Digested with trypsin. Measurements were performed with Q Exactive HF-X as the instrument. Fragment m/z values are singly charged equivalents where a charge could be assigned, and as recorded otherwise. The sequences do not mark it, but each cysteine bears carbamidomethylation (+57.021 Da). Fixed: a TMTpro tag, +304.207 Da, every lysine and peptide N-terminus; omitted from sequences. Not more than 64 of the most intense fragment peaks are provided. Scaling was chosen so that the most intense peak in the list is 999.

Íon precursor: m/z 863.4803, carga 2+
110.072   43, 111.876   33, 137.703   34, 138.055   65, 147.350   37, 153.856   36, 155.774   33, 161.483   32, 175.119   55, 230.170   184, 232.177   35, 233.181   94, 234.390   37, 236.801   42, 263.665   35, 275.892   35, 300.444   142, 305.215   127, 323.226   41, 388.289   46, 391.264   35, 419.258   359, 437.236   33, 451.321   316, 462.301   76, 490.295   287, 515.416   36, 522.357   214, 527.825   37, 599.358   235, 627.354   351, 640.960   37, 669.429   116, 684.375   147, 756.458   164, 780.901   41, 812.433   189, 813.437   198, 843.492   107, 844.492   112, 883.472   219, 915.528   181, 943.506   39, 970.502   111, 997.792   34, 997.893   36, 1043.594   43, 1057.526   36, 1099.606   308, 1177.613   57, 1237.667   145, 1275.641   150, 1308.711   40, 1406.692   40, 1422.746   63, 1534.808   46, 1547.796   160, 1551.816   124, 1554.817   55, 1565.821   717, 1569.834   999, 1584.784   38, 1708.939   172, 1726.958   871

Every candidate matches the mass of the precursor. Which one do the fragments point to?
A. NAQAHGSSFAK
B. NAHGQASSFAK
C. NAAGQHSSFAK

B fits best. In terms of matched b and y ions, the counts are 11 for A, 15 for B and 11 for C.

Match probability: 99%
Fragment annotation: 110.07: imm(H) | 305.22: tag ion | 391.26: a(1)+ | 419.26: b(1)+ | 451.32: y(1)+ | 462.30: a(2)+ | 490.30: b(2)+ | 522.36: y(2)+ | 599.36: a(3)+ | 627.35: b(3)+ | 669.43: y(3)+ | 684.38: b(4)+ | 756.46: y(4)+ | 812.43: b(5)+ | 813.44: b(5)+ M+1 | 843.49: y(5)+ | 844.49: y(5)+ M+1 | 883.47: b(6)+ | 970.50: b(7)+ | 1057.53: b(8)+ | 1099.61: y(8)+ | 1275.64: b(10)+